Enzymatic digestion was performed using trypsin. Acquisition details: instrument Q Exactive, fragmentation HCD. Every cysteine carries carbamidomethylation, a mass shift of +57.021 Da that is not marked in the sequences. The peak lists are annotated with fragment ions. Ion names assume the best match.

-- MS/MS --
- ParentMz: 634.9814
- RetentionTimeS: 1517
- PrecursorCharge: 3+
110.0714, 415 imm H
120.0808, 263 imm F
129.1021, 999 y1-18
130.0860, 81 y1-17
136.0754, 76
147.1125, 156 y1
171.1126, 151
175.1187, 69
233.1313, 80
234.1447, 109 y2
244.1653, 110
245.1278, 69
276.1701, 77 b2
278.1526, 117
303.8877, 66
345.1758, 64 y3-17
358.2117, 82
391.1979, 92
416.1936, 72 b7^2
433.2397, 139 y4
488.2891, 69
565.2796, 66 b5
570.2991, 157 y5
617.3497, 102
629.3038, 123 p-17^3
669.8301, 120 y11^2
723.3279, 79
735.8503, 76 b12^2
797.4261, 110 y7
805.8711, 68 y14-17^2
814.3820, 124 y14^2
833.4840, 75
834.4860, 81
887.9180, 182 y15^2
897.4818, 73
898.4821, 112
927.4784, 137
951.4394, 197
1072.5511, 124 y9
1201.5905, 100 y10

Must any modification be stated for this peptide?
Negative.

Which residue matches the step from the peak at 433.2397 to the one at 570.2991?
Peak-to-peak difference 137.0594; matches histidine (H), residue mass 137.0589.

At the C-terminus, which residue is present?
K, that is, lysine.

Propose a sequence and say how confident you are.
KFSAMHEFQNLHAQSK
Conf.: 0.99
Close rivals: none in contention

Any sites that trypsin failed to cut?
1 left uncut: after K1.